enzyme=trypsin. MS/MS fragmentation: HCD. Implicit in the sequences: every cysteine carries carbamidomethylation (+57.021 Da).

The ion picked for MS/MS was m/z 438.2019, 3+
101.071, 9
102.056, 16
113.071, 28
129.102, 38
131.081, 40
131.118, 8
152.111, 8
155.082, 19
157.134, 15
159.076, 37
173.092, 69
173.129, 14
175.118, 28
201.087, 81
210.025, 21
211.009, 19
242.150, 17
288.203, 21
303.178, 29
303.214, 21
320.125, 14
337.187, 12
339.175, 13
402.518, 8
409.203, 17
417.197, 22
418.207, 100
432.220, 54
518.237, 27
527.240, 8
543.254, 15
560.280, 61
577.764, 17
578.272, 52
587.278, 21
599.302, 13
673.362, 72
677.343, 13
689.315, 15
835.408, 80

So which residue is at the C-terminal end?
K, lysine.

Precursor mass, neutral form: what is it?
Applying (m/z − 1.00728) × 3 yields 1311.584 Da.

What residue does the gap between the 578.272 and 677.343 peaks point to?
gap=99.071; residue=valine (V); residue mass=99.068

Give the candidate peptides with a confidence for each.
ASTW(diox)GTVCDRK, probability 90%

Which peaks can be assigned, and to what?
129.102 y1-H2O, 131.081 a2, 152.111 y2^2, 159.076 b2, 303.214 y2, 339.175 y5^2, 409.203 y7-H2O^2, 418.207 y7^2, 518.237 y8-H2O^2, 527.240 y8^2, 577.764 y9^2, 578.272 y4, 677.343 y5, 835.408 y7

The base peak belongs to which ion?
The ion y7^2 gives the peak at m/z 418.207; it corresponds to the last 7 residues (GTVCDRK), charge 2+.

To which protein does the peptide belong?
Lysyl oxidase homolog 3 (LOXL3, P58215), residues 325 to 335.